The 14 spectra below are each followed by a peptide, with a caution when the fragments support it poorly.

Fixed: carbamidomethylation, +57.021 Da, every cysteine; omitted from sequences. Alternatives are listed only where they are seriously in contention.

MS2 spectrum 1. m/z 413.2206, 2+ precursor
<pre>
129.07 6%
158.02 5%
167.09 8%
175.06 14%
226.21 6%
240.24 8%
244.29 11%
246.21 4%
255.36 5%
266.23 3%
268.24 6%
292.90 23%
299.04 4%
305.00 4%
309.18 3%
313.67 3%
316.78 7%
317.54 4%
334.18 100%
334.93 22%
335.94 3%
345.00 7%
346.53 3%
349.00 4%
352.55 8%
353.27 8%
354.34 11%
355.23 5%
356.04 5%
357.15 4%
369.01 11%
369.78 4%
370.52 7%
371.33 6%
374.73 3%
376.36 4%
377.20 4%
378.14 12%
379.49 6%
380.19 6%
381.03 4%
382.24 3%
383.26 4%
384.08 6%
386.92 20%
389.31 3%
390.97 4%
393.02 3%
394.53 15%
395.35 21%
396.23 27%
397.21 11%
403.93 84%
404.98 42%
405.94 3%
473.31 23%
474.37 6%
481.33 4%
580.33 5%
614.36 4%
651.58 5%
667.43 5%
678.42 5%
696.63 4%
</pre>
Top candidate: unassigned

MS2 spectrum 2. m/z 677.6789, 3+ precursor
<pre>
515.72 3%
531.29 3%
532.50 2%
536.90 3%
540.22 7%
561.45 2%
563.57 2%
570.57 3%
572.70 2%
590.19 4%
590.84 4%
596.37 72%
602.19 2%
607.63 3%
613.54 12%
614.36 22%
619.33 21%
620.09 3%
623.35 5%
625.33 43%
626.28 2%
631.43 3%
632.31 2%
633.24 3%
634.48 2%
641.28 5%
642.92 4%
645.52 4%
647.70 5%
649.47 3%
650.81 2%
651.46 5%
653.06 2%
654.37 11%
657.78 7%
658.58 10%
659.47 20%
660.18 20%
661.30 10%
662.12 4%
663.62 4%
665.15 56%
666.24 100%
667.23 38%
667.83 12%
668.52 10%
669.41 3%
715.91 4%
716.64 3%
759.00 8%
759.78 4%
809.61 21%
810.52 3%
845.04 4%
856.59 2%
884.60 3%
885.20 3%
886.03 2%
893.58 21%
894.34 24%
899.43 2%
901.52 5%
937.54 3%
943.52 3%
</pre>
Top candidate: ASSPATSSQGKKGQGAQNQAK
Assignment confidence: leaning
Close rivals: none found
What each peak is: 596.37 (y18^3) | 625.33 (y19^3) | 893.58 (y18^2) | 809.61 (y16^2) | 659.47 (y6) | 654.37 (y20^3) | 658.58 (b14^2) | 901.52 (y9) | 602.19 (b7)

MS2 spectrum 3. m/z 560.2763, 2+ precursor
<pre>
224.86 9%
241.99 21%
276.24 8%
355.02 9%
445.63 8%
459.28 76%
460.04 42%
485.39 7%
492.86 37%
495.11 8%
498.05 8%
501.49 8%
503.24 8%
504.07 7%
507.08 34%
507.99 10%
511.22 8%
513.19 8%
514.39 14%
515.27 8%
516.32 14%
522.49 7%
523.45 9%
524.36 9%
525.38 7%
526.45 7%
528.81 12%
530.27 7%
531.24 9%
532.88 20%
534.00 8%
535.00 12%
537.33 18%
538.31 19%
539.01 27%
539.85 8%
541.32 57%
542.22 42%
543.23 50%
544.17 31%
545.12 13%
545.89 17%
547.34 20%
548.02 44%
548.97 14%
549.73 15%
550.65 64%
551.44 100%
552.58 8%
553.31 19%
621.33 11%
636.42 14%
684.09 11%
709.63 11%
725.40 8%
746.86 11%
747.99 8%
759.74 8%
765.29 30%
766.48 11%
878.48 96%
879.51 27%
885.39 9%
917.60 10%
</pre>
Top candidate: not identified

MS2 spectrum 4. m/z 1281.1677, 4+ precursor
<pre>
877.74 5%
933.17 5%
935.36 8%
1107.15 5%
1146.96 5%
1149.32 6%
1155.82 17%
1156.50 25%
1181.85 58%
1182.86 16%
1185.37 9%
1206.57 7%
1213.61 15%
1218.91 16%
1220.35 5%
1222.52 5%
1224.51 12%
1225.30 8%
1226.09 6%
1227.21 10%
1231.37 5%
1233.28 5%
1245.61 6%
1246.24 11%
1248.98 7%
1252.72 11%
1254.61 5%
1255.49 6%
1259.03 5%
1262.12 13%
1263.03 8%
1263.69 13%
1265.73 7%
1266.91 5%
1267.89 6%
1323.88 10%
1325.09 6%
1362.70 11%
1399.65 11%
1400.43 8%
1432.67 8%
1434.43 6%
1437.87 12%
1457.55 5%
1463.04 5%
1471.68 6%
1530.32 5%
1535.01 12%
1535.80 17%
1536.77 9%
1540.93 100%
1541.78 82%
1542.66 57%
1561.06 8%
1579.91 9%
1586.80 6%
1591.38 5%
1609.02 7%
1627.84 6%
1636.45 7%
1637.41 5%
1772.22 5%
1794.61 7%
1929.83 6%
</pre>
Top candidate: not identified

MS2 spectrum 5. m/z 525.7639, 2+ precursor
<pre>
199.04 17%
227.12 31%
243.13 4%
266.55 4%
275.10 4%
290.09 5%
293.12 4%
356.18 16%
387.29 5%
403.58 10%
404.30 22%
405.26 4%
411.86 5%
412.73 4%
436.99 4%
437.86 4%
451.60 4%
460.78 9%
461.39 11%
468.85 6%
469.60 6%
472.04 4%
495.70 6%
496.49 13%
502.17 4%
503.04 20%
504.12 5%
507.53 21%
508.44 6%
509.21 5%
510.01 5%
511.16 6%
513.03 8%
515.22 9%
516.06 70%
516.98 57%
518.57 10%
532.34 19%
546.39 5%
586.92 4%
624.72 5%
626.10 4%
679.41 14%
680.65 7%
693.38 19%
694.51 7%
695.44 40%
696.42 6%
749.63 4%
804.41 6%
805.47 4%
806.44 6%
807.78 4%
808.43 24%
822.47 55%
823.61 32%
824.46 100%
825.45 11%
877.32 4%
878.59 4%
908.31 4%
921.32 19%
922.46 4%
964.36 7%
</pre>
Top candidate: unassigned

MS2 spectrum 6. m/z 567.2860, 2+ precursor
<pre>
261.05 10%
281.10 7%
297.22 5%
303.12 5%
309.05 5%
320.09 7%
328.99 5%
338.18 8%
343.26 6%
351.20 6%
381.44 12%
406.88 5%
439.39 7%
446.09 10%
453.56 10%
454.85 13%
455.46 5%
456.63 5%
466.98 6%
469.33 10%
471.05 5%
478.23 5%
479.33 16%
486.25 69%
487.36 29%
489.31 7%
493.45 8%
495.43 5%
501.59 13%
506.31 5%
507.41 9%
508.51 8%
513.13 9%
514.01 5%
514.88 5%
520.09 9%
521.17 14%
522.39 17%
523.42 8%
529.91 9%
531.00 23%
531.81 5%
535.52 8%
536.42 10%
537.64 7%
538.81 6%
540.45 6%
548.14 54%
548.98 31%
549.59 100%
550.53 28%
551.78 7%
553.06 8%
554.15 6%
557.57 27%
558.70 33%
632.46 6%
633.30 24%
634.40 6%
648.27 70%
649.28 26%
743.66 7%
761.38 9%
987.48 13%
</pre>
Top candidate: no confident match

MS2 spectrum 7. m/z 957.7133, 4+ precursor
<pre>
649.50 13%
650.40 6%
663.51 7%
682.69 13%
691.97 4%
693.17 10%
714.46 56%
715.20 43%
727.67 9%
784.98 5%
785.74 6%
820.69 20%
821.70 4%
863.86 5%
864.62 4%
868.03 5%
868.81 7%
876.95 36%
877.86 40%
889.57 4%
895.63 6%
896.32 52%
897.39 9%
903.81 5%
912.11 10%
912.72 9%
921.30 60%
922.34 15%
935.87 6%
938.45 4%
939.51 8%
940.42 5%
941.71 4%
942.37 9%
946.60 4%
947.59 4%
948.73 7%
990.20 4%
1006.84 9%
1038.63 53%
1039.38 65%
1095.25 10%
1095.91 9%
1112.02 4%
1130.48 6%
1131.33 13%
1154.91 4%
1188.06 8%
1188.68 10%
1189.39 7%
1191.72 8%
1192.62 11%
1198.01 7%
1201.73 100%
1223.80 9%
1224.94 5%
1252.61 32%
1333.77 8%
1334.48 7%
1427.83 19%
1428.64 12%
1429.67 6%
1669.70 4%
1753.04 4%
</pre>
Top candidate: THQKPIIQSEYGADAIPGIHEDPPRM(ox)FSEEYQK
Assignment confidence: fairly confident
Close rivals: none found
Modifications: oxidation on M26
Monoisotopic mass: 3826.8261 Da
Taxon: Mus musculus
Order not fixed by the main ion series: T1-K4, P5-Q8, S9-E10, G18-D22, P23-K33
What each peak is: 714.46 (y11^2) | 1038.63 (y17^2) | 876.95 (b16^2) | 820.69 (b15^2) | 1427.83 (y11) | 1428.64 (y11 M+1) | 1095.25 (y18^2) | 1223.80 (y21^2) | 727.67 (b13^2) | 1333.77 (y23^2) | 1188.06 (y20^2) | 663.51 (b11^2) | 1130.48 (y19^2) | 868.03 (b16-18^2) | 784.98 (b14^2) | 1112.02 (y29^3) | 889.57 (y23^3) | 691.97 (b12^2) | 1753.04 (b16) | 946.60 (b8) | 990.20 (y16^2)

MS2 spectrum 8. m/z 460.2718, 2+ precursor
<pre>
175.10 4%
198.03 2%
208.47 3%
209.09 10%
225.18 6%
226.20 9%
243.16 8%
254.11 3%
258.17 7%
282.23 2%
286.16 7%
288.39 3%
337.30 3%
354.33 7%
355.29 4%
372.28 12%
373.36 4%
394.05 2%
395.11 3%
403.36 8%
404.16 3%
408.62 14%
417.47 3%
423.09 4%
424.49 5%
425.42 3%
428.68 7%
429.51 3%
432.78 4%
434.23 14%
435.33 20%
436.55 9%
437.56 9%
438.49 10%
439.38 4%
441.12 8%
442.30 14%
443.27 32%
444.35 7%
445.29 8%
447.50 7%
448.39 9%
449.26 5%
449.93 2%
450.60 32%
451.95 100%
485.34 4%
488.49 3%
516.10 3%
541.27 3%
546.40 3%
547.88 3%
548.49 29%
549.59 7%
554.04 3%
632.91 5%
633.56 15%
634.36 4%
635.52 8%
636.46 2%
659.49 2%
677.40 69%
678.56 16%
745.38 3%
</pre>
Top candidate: NKEIFLR
Assignment confidence: fairly confident
Close rivals: none found
Modifications: none
Monoisotopic mass: 918.5287 Da
Order not fixed by the main ion series: N1-K2
What each peak is: 677.40 (y5) | 548.49 (y4) | 435.33 (y3) | 678.56 (y5 M+1) | 372.28 (b3) | 226.20 (b2-17) | 243.16 (b2) | 549.59 (y4 M+1) | 354.33 (b3-18) | 225.18 (b2-18) | 175.10 (y1) | 485.34 (b4) | 373.36 (b3 M+1) | 288.39 (y2) | 659.49 (y5-18)

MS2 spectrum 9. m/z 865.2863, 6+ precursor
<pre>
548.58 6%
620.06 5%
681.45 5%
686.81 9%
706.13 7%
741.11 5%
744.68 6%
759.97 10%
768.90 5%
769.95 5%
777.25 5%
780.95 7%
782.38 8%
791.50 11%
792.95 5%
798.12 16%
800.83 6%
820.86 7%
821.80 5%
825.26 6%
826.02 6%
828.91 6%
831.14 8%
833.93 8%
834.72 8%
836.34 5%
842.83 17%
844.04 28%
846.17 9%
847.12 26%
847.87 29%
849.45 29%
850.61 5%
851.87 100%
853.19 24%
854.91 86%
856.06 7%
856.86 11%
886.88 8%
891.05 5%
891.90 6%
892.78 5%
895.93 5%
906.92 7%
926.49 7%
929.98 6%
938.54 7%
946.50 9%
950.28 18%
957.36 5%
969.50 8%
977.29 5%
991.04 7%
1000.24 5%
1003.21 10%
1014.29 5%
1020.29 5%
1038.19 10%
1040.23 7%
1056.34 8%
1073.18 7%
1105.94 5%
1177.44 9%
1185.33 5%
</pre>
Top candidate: unidentified

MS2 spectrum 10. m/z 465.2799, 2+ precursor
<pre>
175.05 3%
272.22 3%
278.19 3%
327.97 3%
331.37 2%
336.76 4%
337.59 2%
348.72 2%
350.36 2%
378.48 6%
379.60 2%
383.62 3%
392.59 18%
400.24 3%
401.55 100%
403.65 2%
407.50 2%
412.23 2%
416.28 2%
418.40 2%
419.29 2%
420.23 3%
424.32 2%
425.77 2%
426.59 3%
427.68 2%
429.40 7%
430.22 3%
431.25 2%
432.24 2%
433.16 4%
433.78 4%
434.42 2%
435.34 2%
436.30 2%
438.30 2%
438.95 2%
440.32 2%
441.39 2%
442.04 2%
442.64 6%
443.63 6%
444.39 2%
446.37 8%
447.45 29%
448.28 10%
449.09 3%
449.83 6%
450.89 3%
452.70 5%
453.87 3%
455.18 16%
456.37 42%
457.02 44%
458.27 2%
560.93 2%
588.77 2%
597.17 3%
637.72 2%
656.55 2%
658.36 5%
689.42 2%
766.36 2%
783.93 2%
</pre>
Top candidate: unidentified

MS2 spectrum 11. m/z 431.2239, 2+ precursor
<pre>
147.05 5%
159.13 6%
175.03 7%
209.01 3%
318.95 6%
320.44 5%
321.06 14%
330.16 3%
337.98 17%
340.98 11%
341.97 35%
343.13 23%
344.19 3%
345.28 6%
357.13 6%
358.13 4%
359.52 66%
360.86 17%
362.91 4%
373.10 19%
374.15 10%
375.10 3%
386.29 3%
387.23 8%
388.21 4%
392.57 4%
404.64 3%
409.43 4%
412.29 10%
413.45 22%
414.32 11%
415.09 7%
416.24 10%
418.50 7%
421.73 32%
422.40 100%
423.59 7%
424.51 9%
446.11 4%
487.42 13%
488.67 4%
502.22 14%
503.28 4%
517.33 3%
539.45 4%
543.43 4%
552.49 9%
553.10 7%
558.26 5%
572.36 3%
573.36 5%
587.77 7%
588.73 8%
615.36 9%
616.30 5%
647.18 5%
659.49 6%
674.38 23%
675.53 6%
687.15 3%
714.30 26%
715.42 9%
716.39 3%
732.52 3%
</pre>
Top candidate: unidentified

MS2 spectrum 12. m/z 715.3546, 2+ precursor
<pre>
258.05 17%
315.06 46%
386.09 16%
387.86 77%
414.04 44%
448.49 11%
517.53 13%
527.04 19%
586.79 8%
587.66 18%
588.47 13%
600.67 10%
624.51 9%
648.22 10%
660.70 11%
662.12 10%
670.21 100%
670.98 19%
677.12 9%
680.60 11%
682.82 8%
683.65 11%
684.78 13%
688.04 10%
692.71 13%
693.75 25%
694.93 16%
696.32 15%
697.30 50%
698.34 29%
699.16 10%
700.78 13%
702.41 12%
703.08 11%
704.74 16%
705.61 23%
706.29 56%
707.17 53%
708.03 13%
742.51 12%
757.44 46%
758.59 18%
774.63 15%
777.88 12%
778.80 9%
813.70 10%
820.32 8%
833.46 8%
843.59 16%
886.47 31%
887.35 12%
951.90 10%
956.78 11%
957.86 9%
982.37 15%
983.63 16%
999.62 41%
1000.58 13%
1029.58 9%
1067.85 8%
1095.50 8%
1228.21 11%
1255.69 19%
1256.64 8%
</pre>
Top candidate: unidentified

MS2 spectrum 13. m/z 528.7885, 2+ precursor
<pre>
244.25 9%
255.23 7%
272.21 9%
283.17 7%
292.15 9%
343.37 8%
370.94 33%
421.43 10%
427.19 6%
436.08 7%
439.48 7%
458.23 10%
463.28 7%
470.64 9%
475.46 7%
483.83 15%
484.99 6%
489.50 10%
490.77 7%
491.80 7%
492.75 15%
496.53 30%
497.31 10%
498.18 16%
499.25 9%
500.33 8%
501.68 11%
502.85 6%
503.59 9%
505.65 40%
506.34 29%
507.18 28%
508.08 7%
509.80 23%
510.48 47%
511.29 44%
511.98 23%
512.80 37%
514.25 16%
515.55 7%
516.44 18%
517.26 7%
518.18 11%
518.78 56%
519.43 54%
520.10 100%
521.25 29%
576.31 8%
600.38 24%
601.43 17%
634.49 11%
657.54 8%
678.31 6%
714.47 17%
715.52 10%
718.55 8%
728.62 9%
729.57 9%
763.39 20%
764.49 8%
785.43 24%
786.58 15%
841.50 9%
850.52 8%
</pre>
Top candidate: unassigned

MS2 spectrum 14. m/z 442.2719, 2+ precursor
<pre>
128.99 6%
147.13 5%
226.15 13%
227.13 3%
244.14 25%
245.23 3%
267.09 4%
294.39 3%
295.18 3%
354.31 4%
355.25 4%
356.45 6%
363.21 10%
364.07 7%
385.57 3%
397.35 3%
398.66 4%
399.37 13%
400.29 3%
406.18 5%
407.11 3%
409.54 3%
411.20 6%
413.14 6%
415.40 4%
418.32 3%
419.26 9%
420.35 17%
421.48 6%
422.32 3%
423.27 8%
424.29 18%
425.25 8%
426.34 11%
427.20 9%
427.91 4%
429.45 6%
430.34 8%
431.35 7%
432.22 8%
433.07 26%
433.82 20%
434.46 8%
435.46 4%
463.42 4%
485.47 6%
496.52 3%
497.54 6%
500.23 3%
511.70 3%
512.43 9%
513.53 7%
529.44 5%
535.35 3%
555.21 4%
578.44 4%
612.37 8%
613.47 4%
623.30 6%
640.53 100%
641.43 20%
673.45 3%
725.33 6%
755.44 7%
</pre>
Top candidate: none found

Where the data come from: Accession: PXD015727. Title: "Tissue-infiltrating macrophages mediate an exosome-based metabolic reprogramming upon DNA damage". Sample from Mus musculus. Peptides were generated by digestion with trypsin. For these measurements the instrument was LTQ Orbitrap. Low-resolution MS/MS; allow 0.5 m/z on fragment masses.